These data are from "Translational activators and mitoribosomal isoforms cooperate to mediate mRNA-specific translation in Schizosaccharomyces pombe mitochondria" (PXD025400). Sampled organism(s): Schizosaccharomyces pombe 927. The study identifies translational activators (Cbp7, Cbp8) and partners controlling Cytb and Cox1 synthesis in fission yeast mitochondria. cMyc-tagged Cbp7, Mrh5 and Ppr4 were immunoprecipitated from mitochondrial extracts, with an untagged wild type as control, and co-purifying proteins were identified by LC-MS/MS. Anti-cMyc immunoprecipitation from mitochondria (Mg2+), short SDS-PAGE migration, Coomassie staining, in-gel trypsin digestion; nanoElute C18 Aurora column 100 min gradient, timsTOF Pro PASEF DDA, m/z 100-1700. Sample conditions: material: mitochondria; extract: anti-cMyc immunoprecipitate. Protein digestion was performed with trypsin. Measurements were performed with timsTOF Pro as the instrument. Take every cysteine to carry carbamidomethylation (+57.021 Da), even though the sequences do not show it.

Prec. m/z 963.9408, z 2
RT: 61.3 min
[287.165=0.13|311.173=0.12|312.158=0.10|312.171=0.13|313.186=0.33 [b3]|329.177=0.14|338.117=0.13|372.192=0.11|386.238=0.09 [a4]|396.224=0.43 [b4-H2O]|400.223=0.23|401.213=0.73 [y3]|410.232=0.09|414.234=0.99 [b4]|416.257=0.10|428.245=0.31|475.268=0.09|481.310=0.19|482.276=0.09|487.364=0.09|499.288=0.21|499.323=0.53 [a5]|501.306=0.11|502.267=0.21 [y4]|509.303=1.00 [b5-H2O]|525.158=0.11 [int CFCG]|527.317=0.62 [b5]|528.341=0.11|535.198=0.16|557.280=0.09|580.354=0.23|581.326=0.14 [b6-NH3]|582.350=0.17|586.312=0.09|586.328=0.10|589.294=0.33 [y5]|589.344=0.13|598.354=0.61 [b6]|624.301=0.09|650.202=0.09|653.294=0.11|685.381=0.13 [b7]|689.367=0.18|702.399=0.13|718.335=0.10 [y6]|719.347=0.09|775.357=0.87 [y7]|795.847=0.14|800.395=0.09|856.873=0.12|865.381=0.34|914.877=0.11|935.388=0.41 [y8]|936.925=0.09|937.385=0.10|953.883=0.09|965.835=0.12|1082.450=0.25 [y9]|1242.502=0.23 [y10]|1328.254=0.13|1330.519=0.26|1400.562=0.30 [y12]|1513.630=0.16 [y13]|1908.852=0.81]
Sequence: VVNTIASCFCGESTPER
Estimated probability: 0.99
Modified residues: only the fixed ones
Elemental formula: C79H127N23O29S2
Calculated mass: 1925.8611 Da
Error: +3.1 ppm
Intensity explained: 57%
Cleavages seen: 12 of 16
Protein: ADP-ribosylation factor guanine nucleotide-exchange factor sec71 (sec71, Q9UT02)
Location: 224-240
Precursor neutral mass: 1925.867 Da
Order not shown by the fragments: V1-N3, P15-R17